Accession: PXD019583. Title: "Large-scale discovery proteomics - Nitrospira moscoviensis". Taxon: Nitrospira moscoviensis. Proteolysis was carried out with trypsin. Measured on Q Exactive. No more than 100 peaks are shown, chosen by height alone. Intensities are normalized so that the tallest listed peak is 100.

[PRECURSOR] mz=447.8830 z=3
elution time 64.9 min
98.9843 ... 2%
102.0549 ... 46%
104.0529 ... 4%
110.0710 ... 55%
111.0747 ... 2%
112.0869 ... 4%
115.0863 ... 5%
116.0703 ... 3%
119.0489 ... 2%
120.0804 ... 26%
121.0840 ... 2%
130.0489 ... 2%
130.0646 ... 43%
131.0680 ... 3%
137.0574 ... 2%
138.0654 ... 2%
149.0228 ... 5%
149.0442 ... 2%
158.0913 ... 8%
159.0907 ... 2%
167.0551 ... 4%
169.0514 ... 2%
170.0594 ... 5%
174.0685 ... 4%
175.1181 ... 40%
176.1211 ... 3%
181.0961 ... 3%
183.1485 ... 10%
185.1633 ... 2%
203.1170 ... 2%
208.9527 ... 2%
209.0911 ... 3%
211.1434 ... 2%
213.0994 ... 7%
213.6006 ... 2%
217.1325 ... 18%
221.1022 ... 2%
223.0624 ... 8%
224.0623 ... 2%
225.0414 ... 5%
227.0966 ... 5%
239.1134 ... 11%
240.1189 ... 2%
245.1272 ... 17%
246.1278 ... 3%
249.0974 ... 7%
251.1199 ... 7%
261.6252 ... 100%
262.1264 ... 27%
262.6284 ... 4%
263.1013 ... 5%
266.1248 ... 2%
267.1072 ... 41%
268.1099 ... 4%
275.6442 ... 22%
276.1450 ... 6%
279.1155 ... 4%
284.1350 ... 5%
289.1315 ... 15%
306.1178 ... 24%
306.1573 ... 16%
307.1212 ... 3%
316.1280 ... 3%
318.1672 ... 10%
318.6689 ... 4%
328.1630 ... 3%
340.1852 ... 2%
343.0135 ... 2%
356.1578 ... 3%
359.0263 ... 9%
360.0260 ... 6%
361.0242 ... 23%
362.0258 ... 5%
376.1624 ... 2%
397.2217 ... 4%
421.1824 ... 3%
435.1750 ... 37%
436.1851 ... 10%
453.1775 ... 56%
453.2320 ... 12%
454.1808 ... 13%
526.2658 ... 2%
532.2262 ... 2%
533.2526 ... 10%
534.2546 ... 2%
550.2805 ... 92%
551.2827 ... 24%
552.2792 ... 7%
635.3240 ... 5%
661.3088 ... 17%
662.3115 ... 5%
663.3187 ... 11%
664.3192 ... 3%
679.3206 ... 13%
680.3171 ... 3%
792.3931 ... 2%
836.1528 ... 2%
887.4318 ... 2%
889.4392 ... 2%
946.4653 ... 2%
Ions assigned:
m/z 175.1181: y1
m/z 306.1573: y2
m/z 453.2320: y3
m/z 550.2805: y4
m/z 275.6442: y4^2
m/z 679.3206: y5
m/z 792.3931: y6
m/z 889.4392: y7
m/z 267.1072: b2
m/z 453.1775: b3
m/z 227.0966: b3^2
m/z 663.3187: b5
m/z 158.0913: y1-NH3
m/z 289.1315: y2-NH3
m/z 533.2526: y4-NH3
m/z 661.3088: y5-H2O
m/z 249.0974: b2-H2O
m/z 435.1750: b3-H2O
m/z 532.2262: b4-H2O
m/z 239.1134: a2
m/z 635.3240: a5
m/z 183.1485: internal-PI-CO
m/z 211.1434: internal-PI
m/z 217.1325: internal-PF-CO
m/z 245.1272: internal-PF
m/z 251.1199: internal-FM-CO
m/z 279.1155: internal-FM
m/z 316.1280: internal-EW
m/z 340.1852: internal-PIE
m/z 397.2217: internal-WPI
m/z 526.2658: internal-EWPI
m/z 102.0549: immonium E
m/z 104.0529: immonium M
m/z 110.0710: immonium H
m/z 112.0869: immonium R-NH3
m/z 120.0804: immonium F
m/z 159.0907: immonium W
m/z 111.0747: immonium H isotope
m/z 121.0840: immonium F isotope
m/z 176.1211: y1 isotope
m/z 240.1189: a2 isotope
m/z 246.1278: internal-PF isotope
m/z 268.1099: b2 isotope
m/z 276.1450: y4^2 isotope
m/z 454.1808: b3 isotope
m/z 534.2546: y4-NH3 isotope
m/z 551.2827: y4 isotope
m/z 662.3115: y5-H2O isotope
m/z 664.3192: b5 isotope
What it could be:
* HEWPIEPFMR	0.99
Modifications: none
Chemical formula: C63H88N16O15S
Precursor error: -4.8 ppm
Share of listed intensity explained: 64%
Bonds covered: 8 of 9
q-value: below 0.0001
From protein: Plastocyanin-like domain-containing protein (NITMOv2_3660, A0A0K2GHG0)
Species: Nitrospira moscoviensis
Observed mass: 1340.627 Da
Order taken from the database: H1-E2